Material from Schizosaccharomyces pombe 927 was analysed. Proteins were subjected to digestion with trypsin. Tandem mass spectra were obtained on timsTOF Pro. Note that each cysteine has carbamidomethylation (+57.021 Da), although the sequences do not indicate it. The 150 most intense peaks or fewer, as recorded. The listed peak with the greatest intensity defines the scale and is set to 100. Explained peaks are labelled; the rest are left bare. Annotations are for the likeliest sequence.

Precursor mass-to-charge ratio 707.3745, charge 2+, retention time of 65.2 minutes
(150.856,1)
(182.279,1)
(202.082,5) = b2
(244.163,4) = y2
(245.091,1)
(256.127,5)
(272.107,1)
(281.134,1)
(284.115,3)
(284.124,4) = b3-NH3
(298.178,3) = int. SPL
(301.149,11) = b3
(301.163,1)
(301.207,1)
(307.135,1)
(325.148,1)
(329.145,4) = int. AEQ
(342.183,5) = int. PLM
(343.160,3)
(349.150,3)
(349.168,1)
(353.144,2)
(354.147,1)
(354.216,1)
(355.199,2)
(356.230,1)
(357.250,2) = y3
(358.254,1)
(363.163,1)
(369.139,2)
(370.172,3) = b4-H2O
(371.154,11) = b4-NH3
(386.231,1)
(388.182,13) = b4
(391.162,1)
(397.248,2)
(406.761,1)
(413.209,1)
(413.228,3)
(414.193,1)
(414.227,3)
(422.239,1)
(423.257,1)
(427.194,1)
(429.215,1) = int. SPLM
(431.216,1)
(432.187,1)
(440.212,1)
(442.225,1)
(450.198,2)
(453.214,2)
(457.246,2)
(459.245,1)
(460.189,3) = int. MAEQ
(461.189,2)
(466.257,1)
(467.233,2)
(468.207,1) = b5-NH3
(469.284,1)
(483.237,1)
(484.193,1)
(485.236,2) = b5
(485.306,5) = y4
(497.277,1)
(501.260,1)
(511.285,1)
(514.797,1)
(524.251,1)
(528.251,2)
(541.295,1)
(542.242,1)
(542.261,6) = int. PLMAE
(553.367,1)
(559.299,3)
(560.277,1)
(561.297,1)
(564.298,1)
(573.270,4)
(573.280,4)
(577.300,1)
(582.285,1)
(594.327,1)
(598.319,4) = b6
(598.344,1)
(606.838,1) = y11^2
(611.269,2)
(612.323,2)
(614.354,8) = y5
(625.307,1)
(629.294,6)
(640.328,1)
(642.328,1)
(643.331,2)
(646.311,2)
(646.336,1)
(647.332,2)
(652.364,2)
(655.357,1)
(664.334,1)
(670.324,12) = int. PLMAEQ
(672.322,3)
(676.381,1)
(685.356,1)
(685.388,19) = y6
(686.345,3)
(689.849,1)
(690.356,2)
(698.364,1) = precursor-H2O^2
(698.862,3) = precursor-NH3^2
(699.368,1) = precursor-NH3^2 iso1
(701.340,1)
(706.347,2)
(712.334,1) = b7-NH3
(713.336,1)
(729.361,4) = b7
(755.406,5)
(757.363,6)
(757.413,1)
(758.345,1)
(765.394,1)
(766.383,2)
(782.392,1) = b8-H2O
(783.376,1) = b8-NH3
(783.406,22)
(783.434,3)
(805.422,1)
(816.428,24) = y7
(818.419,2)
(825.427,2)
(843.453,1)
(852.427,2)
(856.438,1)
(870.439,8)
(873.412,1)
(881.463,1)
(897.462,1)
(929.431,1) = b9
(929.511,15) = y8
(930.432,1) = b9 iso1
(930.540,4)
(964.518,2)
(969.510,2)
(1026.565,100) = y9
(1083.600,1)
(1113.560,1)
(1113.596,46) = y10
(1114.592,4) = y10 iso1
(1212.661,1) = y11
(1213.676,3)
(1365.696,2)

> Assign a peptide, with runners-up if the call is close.
1. SNVSPLMAEQLPK, probability 0.99

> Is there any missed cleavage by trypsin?
No missed sites.

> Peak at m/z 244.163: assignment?
m/z 244.163, ion y2, the last 2 residues (PK), charge 1+.

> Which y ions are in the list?
y2, y3, y4, y5, y6, y7, y8, y9, y10 and y11.

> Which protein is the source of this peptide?
Probable peptide transporter ptr2 (ptr2, Q9P380), residues 209 to 221.